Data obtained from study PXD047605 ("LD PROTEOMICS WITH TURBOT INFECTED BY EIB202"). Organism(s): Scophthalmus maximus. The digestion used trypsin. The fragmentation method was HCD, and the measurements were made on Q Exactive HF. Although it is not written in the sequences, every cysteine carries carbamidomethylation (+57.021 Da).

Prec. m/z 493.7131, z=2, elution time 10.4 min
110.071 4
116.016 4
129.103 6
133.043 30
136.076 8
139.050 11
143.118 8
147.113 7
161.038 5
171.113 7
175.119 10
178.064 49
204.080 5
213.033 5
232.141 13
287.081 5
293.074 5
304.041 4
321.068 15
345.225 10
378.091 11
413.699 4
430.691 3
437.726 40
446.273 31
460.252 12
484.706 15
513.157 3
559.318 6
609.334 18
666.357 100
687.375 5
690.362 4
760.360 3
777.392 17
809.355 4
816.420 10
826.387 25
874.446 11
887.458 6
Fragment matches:
175.12	y1 +R
232.14	y2 +G
345.23	y3 +L
446.27	y4 +T
609.33	y5 +Y
666.36	y6 +G
826.39	y7 +C
413.70	y7^2
321.07	b2 +CC
378.09	b3 +G
809.36	y7-NH3
133.04	a1
293.07	a2
484.71	parent-H2O^2
143.12	int. LG-CO
171.11	int. LG
136.08	Imm-Y
Peptide matches:
* CCGYTLGR 99%
PTMs: only the fixed ones
Bonds covered: 7 of 7
Measured neutral mass: 985.412 Da
Specificity: one end was not made by the enzyme
Order taken from the database: none